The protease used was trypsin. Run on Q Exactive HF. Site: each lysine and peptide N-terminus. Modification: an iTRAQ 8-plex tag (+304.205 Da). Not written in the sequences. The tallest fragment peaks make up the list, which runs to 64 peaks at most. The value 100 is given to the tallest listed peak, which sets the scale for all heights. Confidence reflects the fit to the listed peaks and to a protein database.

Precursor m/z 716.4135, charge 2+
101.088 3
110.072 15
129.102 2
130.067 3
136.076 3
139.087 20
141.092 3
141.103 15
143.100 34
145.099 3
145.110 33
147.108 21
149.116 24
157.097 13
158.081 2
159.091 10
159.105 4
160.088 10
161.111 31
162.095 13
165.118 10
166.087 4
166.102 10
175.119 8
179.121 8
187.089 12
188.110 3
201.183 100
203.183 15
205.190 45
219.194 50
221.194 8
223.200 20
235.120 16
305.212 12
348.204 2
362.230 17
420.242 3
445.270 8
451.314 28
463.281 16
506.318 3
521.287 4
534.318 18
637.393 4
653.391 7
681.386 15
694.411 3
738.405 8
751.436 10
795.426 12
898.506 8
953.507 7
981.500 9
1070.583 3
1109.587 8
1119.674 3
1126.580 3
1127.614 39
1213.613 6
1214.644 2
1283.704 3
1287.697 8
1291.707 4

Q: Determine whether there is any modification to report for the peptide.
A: None.

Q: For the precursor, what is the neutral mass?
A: Mass (neutral) 1430.812 Da, computed as (m/z − 1.00728) × 2.

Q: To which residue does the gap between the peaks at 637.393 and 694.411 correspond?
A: For a gap of 57.018, the match is glycine (G), with residue mass 57.021.

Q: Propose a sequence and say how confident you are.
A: GTAFGGWK
Confidence: high
Lower-ranked matches: none

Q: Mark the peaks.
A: 159.09 = Imm-W; 305.21 = whole tag; 362.23 = b1; 445.27 = b2-H2O; 451.31 = y1; 463.28 = b2; 506.32 = a3; 534.32 = b3; 637.39 = y2; 653.39 = a4; 681.39 = b4; 694.41 = y3; 738.41 = b5; 751.44 = y4; 795.43 = b6; 898.51 = y5; 953.51 = a7; 981.50 = b7; 1070.58 = y7